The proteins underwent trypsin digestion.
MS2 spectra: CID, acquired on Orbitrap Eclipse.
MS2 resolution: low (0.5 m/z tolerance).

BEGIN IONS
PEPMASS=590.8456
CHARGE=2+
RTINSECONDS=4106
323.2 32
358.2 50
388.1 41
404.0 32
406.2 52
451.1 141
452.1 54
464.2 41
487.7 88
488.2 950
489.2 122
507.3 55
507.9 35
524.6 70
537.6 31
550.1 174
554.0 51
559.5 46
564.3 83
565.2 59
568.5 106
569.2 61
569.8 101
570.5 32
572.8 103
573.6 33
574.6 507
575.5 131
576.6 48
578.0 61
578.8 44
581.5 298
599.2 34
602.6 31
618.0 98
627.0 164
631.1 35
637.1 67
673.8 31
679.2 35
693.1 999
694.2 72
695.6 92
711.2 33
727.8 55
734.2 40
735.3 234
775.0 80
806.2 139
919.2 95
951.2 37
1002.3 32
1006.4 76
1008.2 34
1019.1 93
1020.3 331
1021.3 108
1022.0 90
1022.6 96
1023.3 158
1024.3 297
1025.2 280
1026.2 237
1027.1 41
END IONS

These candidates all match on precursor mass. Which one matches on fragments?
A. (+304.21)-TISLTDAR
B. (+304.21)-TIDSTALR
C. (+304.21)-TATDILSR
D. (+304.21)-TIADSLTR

C fits best. Matched ions (b and y): 5 for A, 4 for B, 9 for C and 4 for D.

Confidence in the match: probable, 90%
Ions assigned: 406.2 -> b1; 488.2 -> y4; 489.2 -> y4 13C; 550.1 -> a3; 578.0 -> b3; 581.5 -> parent-18^2+; 693.1 -> b4; 694.2 -> b4 13C; 806.2 -> b5; 919.2 -> b6; 1006.4 -> b7